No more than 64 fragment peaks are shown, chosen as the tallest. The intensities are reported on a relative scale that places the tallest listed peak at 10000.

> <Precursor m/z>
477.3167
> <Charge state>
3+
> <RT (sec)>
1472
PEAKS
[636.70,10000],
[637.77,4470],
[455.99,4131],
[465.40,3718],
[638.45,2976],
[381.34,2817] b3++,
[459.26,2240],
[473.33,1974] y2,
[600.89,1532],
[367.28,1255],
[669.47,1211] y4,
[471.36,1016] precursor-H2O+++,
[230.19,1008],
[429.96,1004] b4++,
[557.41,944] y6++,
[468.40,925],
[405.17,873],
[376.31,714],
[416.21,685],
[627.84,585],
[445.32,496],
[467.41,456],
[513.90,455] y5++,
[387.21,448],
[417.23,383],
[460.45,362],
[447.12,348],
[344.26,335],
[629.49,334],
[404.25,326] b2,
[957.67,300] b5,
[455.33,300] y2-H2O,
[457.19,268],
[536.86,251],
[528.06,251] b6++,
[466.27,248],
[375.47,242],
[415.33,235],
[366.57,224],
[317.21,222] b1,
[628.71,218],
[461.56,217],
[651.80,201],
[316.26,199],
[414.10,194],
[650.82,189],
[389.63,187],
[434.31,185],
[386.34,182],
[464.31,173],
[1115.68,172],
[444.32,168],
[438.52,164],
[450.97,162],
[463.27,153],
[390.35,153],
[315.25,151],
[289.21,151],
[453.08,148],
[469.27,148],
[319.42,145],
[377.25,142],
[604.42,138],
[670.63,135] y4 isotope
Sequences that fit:
- (+229.16)-SSK(+229.16)PVPK(+229.16) 0.99
Mods: a TMT 6/10/11-plex tag on the N-terminus, a TMT 6/10/11-plex tag on K3 and a TMT 6/10/11-plex tag on K7
Chemical formula: C57[13C]12H119N12[15N]3O16
Theoretical neutral mass: 1428.9273 Da
Mass error: +0.7 ppm
Intensity explained: 20%
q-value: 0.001
Observed mass: 1428.928 Da
Residues the ladder does not order: none

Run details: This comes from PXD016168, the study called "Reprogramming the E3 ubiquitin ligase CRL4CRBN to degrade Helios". Organism of origin: Homo sapiens. Recorded for this sample: run type: fraction series; strain: Jurkat; material: cells; health: T-cell acute lymphoblastic leukemia cell line; time: 4 hours; tmt channels: vehicle (DMSO) x3, ALV1 1 µM, ALV2 1 µM; fraction: 17. The digesting enzyme was trypsin. Acquisition: CID on Orbitrap Fusion Lumos. Fragment m/z values are accurate only to about 0.5.